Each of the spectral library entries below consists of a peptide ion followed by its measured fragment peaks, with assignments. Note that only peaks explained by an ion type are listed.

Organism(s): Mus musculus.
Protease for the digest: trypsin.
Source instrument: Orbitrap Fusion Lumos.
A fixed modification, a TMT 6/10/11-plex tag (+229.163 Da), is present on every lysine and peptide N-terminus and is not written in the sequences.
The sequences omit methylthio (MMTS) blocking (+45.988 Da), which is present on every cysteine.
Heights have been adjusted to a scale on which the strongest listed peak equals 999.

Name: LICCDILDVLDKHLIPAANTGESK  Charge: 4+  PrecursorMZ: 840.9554
110.071 250 H immonium
169.097 137 internal PA
230.170 513 tag ion
240.134 117 internal PAA
343.254 136 b1
376.276 228 y1
456.338 184 b2
463.308 486 y2
552.299 180 y9²⁺
586.376 146 internal LDK
592.350 186 y3
649.372 607 y4
678.022 405 b13³⁺
715.716 340 b14³⁺
723.436 130 internal LDKH
750.419 329 y5
753.411 121 b15³⁺
753.746 287 b15³⁺+i
864.463 300 y6
869.359 960 b5
935.500 225 y7
947.999 693 b12²⁺
982.443 542 b6
1006.536 130 y8
1016.529 302 b13²⁺
1073.071 319 b14²⁺
1086.565 175 y9-NH3
1095.527 134 b7
1103.589 999 y9
1129.612 264 b15²⁺
1210.553 361 b8
Estimated confidence: confident